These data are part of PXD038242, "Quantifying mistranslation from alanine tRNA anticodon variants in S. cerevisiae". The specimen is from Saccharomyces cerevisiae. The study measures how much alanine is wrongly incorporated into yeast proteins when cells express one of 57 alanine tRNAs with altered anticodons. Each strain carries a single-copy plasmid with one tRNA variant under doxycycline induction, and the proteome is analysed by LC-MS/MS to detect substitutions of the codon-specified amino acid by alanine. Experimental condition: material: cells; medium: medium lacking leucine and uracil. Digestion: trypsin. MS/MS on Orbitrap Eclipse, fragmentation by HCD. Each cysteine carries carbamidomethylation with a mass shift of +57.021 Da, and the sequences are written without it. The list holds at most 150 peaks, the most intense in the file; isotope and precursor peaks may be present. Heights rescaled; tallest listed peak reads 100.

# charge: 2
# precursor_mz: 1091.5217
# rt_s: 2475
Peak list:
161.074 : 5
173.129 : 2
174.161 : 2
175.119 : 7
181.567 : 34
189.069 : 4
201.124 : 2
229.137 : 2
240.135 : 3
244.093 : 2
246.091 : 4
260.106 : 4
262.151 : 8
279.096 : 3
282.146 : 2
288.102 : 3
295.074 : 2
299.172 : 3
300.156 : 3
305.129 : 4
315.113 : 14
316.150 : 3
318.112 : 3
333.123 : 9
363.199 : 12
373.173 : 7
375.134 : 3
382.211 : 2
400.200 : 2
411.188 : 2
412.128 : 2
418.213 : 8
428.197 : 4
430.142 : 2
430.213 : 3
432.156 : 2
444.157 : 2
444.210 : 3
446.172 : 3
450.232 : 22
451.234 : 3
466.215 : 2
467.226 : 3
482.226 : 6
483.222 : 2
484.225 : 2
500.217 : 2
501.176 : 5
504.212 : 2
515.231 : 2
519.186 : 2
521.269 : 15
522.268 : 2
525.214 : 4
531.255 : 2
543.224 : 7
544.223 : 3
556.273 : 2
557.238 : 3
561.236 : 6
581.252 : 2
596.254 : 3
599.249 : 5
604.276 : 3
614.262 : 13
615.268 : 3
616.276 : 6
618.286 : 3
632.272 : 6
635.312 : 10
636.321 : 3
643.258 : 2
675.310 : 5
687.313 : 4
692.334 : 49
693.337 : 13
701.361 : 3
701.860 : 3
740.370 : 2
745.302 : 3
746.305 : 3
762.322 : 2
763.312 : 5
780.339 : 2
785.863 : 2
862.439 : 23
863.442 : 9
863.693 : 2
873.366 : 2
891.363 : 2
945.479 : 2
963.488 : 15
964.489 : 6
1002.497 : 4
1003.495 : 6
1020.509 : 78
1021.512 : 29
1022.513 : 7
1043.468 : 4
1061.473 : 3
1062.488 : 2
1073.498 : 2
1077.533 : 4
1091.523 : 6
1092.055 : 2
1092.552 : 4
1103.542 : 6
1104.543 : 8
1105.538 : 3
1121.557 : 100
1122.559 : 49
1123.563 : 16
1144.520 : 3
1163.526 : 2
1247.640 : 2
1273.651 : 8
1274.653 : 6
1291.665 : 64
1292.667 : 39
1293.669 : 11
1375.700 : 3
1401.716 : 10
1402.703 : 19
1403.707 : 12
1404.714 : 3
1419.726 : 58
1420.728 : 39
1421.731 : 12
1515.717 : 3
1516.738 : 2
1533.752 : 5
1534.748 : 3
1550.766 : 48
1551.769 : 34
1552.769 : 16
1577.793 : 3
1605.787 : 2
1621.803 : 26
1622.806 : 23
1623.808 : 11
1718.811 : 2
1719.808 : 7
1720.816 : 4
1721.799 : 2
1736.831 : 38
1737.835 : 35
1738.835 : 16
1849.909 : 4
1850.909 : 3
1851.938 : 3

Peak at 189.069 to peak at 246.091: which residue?
A difference of 57.022 is observed; it matches glycine (G), residue mass 57.021.

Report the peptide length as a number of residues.
21 residues long.

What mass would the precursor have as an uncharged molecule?
Applying (m/z − 1.00728) × 2 yields 2181.029 Da.

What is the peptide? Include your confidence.
GMGSIDAMQK(+42.01)TGTK(+42.01)GNASTSR
How sure: 90%
Alternative assignments: none

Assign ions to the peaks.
[(161.074, "a2+"), (173.129, "int. SI-CO"), (175.119, "y1+"), (189.069, "b2+"), (201.124, "int. SI"), (246.091, "b3+"), (260.106, "int. MQ"), (262.151, "y2+"), (299.172, "int. QK(+42.01)"), (300.156, "int. IDA"), (305.129, "a4+"), (315.113, "b4-H2O+"), (316.150, "int. SID"), (318.112, "int. DAM"), (333.123, "b4+"), (363.199, "y3+"), (373.173, "int. GSID"), (428.197, "b5-H2O+"), (430.213, "int. MQK(+42.01)"), (446.172, "int. DAMQ"), (450.232, "y4+"), (451.234, "y4+ 13C"), (521.269, "y5+"), (522.268, "y5+ 13C"), (543.224, "b6-H2O+"), (544.223, "b6-H2O+ 13C"), (561.236, "b6+"), (604.276, "a7+"), (614.262, "b7-H2O+"), (615.268, "b7-H2O+ 13C"), (618.286, "y6-NH3+"), (632.272, "b7+"), (635.312, "y6+"), (636.321, "y6+ 13C"), (675.310, "y7-NH3+"), (692.334, "y7+"), (693.337, "y7+ 13C"), (701.361, "y13-H2O++"), (701.860, "y13-H2O++ 13C"), (745.302, "b8-H2O+"), (746.305, "b8-H2O+ 13C"), (763.312, "b8+"), (862.439, "y8+"), (863.442, "y8+ 13C"), (873.366, "b9-H2O+"), (945.479, "y9-H2O+"), (963.488, "y9+"), (964.489, "y9+ 13C"), (1002.497, "y10-H2O+"), (1020.509, "y10+"), (1021.512, "y10+ 13C"), (1022.513, "y10+ 13C2"), (1043.468, "b10-H2O+"), (1061.473, "b10+"), (1091.523, "p++"), (1103.542, "y11-H2O+"), (1104.543, "y11-H2O+ 13C"), (1105.538, "y11-H2O+ 13C2"), (1121.557, "y11+"), (1122.559, "y11+ 13C"), (1123.563, "y11+ 13C2"), (1144.520, "b11-H2O+"), (1273.651, "y12-H2O+"), (1274.653, "y12-H2O+ 13C"), (1291.665, "y12+"), (1292.667, "y12+ 13C"), (1293.669, "y12+ 13C2"), (1401.716, "y13-H2O+"), (1402.703, "y13-NH3+"), (1403.707, "y13-NH3+ 13C"), (1404.714, "y13-NH3+ 13C2"), (1419.726, "y13+"), (1420.728, "y13+ 13C"), (1421.731, "y13+ 13C2"), (1550.766, "y14+"), (1551.769, "y14+ 13C"), (1552.769, "y14+ 13C2"), (1621.803, "y15+"), (1622.806, "y15+ 13C"), (1623.808, "y15+ 13C2"), (1718.811, "y16-H2O+"), (1719.808, "y16-NH3+"), (1720.816, "y16-NH3+ 13C"), (1736.831, "y16+"), (1737.835, "y16+ 13C"), (1738.835, "y16+ 13C2"), (1849.909, "y17+"), (1850.909, "y17+ 13C")]

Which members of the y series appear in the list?
y1, y2, y3, y4, y5, y6, y7, y8, y9, y10, y11, y12, y13, y14, y15, y16 and y17.

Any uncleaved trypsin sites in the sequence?
None.

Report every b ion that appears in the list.
b2, b3, b4, b6, b7, b8 and b10.